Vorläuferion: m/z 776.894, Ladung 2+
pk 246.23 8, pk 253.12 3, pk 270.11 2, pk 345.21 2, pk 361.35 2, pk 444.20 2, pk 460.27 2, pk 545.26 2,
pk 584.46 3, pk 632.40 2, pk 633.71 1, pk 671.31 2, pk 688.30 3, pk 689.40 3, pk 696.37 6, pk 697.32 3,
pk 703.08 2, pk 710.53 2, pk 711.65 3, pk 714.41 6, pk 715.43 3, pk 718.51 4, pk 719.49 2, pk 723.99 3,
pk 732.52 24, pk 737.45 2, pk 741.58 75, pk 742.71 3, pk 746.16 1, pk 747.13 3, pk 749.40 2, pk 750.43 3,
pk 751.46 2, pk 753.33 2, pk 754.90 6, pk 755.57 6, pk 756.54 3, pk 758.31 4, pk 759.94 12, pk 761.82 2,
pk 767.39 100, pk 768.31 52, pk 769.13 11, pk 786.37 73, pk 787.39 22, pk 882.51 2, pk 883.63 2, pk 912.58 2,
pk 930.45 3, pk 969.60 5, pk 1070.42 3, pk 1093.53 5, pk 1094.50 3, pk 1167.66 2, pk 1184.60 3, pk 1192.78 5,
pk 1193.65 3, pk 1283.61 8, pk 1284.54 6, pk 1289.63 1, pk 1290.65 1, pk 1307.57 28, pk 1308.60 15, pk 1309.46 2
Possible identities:
- IRVNTSDGSYVDRA | 99%
PTMs: none; Formula: C64H105N21O24; Theoretical neutral mass: 1551.7641 Da; Matched intensity: 57%; Cleavages seen: 11 of 13; Protein: Elongation factor P (efp, A0A1E7YMT0); Protein positions: 173-186; Protein's organism: Acidithiobacillus caldus
Peaks accounted for:
* 246.23 = y2
* 253.12 = b2-NH3
* 270.11 = b2
* 460.27 = y4
* 584.46 = b5
* 732.52 = b13++
* 750.43 = y7-NH3
* 767.39 = y7
* 786.37 = b7
* 787.39 = b7 isotope
* 882.51 = y8
* 912.58 = b9-H2O
* 930.45 = b9
* 969.60 = y9
* 1070.42 = y10
* 1093.53 = b10
* 1094.50 = b10 isotope
* 1184.60 = y11
* 1192.78 = b11
* 1193.65 = b11 isotope
* 1283.61 = y12
* 1284.54 = y12 isotope
* 1307.57 = b12
* 1308.60 = b12 isotope

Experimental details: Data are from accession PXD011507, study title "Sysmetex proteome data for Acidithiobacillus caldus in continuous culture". Origin (species): Acidithiobacillus caldus. Sample details: strain: DSM 8584; genome: GCF_000175575.2; setting: axenic continuous culture, 38 °C; medium: Mackintosh basal salt medium with 5 mM potassium tetrathionate, pH 2.0. The digesting enzyme was trypsin. Setup: LTQ Orbitrap Elite, CID. Fragment tolerance: 0.5 m/z.